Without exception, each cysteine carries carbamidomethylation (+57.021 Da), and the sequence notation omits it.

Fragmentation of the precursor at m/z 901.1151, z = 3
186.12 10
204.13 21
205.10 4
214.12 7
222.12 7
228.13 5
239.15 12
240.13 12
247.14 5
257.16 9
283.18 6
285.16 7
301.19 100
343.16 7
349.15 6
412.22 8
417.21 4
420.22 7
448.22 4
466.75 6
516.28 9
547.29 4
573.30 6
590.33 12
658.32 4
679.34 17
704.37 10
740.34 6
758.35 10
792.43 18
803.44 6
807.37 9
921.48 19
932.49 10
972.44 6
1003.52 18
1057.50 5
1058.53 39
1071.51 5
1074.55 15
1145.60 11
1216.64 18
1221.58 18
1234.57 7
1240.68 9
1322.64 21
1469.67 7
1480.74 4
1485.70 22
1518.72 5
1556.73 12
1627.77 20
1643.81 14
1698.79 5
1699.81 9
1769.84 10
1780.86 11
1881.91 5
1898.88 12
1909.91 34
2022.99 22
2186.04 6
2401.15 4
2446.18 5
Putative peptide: KQYGINVEAAAAYTYHEIYSQPGK
Estimated probability: 0.99
Modifications: none
Explained intensity: 87%
Cleavages seen: 19 of 23
Specificity: one end was not made by the enzyme
Order not fixed by the main ion series: K1-Q2, G4-I5, S20-Q21, G23-K24
Peak annotations: 301.19 y3, 1058.53 y9, 1909.91 b17, 1485.70 y12, 2022.99 b18, 1322.64 y11, 204.13 y2, 1627.77 y14, 921.48 y8, 1003.52 b9, 1221.58 y10, 792.43 y7, 1216.64 b12, 679.34 y6, 1074.55 b10, 1643.81 b15, 1898.88 y17, 240.13 b2-NH3, 239.15 b2-H2O, 590.33 b5, 1556.73 y13, 1780.86 b16, 1145.60 b11, 932.49 b8, 1769.84 y16, 704.37 b6, 186.12 y2-H2O, 257.16 b2, 1699.81 y15 isotope, 516.28 y5, 412.22 y4-NH3, 285.16 internal GIN, 343.16 internal NVE, 420.22 b3, 214.12 internal NV, 803.44 b7, 2186.04 b19, 349.15 internal QYG, 283.18 y3-H2O, 573.30 b11^2, 466.75 b8^2, 1698.79 y15, 1881.91 a17, 228.13 internal IN, 448.22 internal YGIN, 1480.74 b14, 2401.15 b21

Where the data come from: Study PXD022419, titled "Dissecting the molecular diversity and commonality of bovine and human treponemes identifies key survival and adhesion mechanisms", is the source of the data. Recorded for this sample: organism: Treponema phagedenis; material: cell pellet. The protein sample was treated with trypsin for digestion. Instrument: Q Exactive.